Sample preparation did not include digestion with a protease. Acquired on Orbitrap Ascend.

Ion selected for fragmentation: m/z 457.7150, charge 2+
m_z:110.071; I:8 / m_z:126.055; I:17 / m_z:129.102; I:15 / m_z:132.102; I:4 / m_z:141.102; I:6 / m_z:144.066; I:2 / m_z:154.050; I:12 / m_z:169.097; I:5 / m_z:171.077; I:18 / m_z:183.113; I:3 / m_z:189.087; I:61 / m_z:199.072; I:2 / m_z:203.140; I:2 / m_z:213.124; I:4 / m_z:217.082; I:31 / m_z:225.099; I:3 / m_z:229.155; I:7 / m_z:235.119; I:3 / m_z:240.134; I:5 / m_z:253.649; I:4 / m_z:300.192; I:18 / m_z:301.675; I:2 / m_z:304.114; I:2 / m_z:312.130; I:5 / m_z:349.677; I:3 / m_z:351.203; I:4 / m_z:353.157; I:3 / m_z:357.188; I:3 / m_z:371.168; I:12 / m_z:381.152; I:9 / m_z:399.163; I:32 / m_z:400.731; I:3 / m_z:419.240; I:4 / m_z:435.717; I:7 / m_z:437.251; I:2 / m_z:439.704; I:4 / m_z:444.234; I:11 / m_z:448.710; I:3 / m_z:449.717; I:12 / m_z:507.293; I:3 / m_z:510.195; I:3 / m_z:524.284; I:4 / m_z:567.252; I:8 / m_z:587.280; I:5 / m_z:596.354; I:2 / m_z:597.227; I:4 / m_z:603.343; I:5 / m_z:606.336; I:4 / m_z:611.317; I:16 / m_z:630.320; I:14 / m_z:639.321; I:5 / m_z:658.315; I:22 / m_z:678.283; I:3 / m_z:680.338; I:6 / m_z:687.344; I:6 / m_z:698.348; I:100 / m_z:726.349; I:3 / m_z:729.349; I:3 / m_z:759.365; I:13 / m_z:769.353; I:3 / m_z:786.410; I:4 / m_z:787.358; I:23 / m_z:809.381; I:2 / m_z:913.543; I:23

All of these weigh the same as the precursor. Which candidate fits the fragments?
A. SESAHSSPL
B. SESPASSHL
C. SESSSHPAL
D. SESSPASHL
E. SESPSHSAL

Answer: C, SESSSHPAL. Count of matched b and y ions: 7 for A, 6 for B, 10 for C, 7 for D and 7 for E.

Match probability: 99%
Assignments:
- 698.35: y7
- 189.09: a2
- 399.16: internal SSSH
- 217.08: b2
- 300.19: y3
- 611.32: y6
- 110.07: imm(H)
- 680.34: y7-H2O
- 141.10: internal PA-CO
- 169.10: internal PA
- 312.13: internal SSH
- 524.28: y5
- 597.23: b6-H2O
- 419.24: y4-H2O
- 132.10: y1
- 349.68: y7^2+
- 225.10: internal SH
- 235.12: internal HP
- 448.71: prec-H2O^2+
- 437.25: y4
- 304.11: b3
- 809.38: y8-H2O
- 203.14: y2
- 199.07: b2-H2O